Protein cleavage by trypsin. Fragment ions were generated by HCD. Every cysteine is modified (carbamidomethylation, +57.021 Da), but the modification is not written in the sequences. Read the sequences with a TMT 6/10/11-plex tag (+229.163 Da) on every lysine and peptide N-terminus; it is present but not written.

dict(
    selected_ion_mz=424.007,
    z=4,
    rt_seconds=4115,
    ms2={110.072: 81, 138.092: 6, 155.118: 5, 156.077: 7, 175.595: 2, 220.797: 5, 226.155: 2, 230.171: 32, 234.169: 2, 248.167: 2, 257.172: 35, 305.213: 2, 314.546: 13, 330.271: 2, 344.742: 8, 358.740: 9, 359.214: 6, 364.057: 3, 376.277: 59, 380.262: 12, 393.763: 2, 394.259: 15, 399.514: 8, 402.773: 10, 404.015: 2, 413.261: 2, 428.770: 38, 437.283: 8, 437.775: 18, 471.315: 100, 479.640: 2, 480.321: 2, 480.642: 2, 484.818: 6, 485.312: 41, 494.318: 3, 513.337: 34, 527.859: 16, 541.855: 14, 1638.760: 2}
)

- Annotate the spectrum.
  110.07 [immonium H], 230.17 [intact tag], 257.17 [y2 2+], 358.74 [b2 2+], 359.21 [b1], 376.28 [y1], 394.26 [b3 2+], 399.51 [precursor-H3PO4 4+], 428.77 [b4-H3PO4 2+], 485.31 [b5-H3PO4 2+], 513.34 [y2], 541.86 [b6-H3PO4 2+]

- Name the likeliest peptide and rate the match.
  * EKAS(ph)ILHK: 95%

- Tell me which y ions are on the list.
  y1 and y2.

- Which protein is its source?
  Sodium/potassium/calcium exchanger 2 (Slc24a2, Q8BUN9), residues 382 to 389.